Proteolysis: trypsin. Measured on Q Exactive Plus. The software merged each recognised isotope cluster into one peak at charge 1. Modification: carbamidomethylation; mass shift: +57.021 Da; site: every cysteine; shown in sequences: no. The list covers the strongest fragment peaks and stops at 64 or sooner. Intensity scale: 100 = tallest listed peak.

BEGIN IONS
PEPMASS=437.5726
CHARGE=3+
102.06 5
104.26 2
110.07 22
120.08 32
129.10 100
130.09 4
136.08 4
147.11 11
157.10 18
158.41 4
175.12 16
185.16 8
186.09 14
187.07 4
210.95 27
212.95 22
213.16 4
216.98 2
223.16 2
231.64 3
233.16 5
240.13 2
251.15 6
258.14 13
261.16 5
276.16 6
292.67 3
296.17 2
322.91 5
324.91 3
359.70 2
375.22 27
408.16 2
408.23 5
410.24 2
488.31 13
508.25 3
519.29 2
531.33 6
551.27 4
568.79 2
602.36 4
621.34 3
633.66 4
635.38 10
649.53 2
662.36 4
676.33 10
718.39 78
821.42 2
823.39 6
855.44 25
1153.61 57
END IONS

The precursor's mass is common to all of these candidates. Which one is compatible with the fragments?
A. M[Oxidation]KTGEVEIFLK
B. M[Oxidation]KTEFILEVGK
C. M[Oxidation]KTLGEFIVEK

Answer: C
Count of matched b and y ions: 1 for A, 1 for B and 7 for C.

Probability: 0.99
Annotated peaks: 147.11 y1 | 276.16 y2 | 375.22 y3 | 488.31 y4 | 635.38 y5 | 676.33 b6 | 823.39 b7 | 129.10 y1-H2O | 130.09 y1-NH3 | 258.14 y2-H2O | 102.06 E immonium | 120.08 F immonium